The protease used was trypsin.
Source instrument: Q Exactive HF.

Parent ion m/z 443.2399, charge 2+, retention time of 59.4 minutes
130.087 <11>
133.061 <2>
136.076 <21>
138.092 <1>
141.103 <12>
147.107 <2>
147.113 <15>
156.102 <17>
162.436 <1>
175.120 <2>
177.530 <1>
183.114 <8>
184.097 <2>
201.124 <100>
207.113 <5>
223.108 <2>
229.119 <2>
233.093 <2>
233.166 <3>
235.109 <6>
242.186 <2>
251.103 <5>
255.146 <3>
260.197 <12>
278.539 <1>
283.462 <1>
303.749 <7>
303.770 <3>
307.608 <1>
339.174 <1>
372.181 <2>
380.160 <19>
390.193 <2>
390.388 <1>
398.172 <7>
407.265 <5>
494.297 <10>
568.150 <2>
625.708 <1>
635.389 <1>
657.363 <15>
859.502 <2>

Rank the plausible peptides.
DIYSFLK
Confidence: 0.98

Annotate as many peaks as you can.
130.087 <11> [y1-NH3]
133.061 <2> [?]
136.076 <21> [immonium Y]
138.092 <1> [?]
141.103 <12> [?]
147.107 <2> [?]
147.113 <15> [y1]
156.102 <17> [?]
162.436 <1> [?]
175.120 <2> [?]
177.530 <1> [?]
183.114 <8> [?]
184.097 <2> [?]
201.124 <100> [a2]
207.113 <5> [int. SF-CO]
223.108 <2> [int. YS-CO]
229.119 <2> [b2]
233.093 <2> [int. YS-H2O]
233.166 <3> [?]
235.109 <6> [int. SF]
242.186 <2> [y2-H2O]
251.103 <5> [int. YS]
255.146 <3> [?]
260.197 <12> [y2]
278.539 <1> [?]
283.462 <1> [?]
303.749 <7> [?]
303.770 <3> [?]
307.608 <1> [?]
339.174 <1> [?]
372.181 <2> [?]
380.160 <19> [int. YSF-H2O]
390.193 <2> [?]
390.388 <1> [?]
398.172 <7> [int. YSF]
407.265 <5> [y3]
494.297 <10> [y4]
568.150 <2> [?]
625.708 <1> [?]
635.389 <1> [?]
657.363 <15> [y5]
859.502 <2> [?]

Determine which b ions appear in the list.
b2.

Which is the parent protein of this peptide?
Alpha-2-macroglobulin (A2M, F6RI47), residues 667 to 673 (other genes whose proteins hold it: 2).